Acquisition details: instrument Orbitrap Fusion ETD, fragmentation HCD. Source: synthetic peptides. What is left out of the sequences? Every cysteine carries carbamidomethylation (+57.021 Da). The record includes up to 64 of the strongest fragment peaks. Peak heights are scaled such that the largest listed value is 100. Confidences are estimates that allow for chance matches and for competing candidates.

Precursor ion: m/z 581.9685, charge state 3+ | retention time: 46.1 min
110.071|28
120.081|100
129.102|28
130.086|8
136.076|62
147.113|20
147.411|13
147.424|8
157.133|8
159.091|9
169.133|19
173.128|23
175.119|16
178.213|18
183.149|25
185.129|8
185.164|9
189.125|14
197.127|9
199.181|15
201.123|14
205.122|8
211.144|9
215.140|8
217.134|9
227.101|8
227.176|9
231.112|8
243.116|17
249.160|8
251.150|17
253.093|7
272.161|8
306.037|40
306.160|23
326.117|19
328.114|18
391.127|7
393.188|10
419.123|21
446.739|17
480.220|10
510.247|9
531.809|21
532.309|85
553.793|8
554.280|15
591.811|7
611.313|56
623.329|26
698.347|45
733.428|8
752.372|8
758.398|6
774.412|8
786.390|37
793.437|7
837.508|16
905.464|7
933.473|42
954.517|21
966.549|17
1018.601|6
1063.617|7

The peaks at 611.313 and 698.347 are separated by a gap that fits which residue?
The gap comes to 87.034. The residue that fits is serine (S), residue mass 87.032.

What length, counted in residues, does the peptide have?
It contains 15 residues.

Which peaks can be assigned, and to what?
ion	m/z
y6	611.313
y6++	306.160
y7 +S	698.347
b2 +IH	251.150
b4 +VC	510.247
b5 +L	623.329
b6 +Y	786.390
b7 +F	933.473
y2-H2O	201.123
a6	758.398
a7	905.464
int(PTGH)	393.188
int(PTGHS)	480.220
Imm-H	110.071
Imm-F	120.081
Imm-Y	136.076

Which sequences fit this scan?
  IHVCLYFISPTGHSL 99%

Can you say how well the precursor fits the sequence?
The calculated value is m/z 581.9677, and the resulting error is +1.3 ppm.

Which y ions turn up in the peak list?
y6 and y7.

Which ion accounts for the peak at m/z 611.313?
m/z 611.313 is assigned as y6, that is, the last 6 residues (PTGHSL), charge 1+.